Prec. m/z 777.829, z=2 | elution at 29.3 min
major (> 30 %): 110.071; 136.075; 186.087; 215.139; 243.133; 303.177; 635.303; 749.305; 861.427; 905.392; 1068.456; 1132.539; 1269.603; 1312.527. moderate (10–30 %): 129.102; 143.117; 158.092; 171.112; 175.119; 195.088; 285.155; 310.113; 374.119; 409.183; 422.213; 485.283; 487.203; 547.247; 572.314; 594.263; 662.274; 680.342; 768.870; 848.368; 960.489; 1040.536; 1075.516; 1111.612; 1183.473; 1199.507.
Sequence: LEEDYGVSDEDQR, 99%
Modified residues: none
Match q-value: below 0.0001
From protein: SAM domain-containing protein (PANT1444_LOCUS14193, A0A7S0EXF6)
Residues: 106-118
Taxon: Phaeocystis antarctica
Observed mass: 1553.643 Da
Identified fragments: imm Y (136.075), y1-NH3 (158.092), y1 (175.119), a2 (215.139), b2 (243.133), y2 (303.177), internal EED (374.119), b4 (487.203), y4 (547.247), y5 (662.274), y6 (749.305), y7 (848.368), y8 (905.392), y9 (1068.456), y11 (1312.527)

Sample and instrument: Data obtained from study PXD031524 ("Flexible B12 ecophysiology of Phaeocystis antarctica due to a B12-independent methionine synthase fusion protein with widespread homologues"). Organism of origin: Phaeocystis antarctica. Digestion of the proteins employed trypsin. Run on Q Exactive.